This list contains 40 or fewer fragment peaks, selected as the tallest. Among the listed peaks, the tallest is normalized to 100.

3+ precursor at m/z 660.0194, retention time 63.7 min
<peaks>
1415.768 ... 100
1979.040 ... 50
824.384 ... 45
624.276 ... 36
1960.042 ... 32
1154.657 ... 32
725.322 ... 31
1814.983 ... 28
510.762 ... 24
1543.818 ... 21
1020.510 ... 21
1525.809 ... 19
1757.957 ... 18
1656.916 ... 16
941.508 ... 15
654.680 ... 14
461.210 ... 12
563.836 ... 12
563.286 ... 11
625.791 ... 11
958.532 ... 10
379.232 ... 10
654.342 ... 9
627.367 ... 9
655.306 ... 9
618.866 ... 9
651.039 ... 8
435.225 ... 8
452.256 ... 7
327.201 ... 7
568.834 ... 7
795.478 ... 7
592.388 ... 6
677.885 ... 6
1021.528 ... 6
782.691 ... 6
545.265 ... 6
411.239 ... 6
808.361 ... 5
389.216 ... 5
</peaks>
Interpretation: YGTLQPK[Carbamidomethyl]LPVVTYNDGR
Conf.: more likely than not, 70%
Marked peaks:
<peaks>
1415.768 ... 100 y12
1979.040 ... 50 none
824.384 ... 45 y7
624.276 ... 36 y5
1960.042 ... 32 none
1154.657 ... 32 b10
725.322 ... 31 y6
1814.983 ... 28 y16
510.762 ... 24 y9++
1543.818 ... 21 y13
1020.510 ... 21 y9
1525.809 ... 19 y13-H2O
1757.957 ... 18 y15
1656.916 ... 16 y14
941.508 ... 15 b8-NH3
654.680 ... 14 precursor-NH3+++ iso1
461.210 ... 12 y4
563.836 ... 12 none
563.286 ... 11 b5
625.791 ... 11 none
958.532 ... 10 b8
379.232 ... 10 none
654.342 ... 9 precursor-NH3+++
627.367 ... 9 b11++
655.306 ... 9 none
618.866 ... 9 none
651.039 ... 8 none
435.225 ... 8 b4
452.256 ... 7 none
327.201 ... 7 none
568.834 ... 7 b10-H2O++
795.478 ... 7 none
592.388 ... 6 none
677.885 ... 6 b12++
1021.528 ... 6 none
782.691 ... 6 none
545.265 ... 6 b5-H2O
411.239 ... 6 int(QPK[Carbamidomethyl])
808.361 ... 5 none
389.216 ... 5 none
</peaks>

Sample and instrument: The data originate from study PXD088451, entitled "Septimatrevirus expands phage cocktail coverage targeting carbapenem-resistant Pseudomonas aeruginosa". The digest was prepared with trypsin. Note that the instrument was timsTOF HT.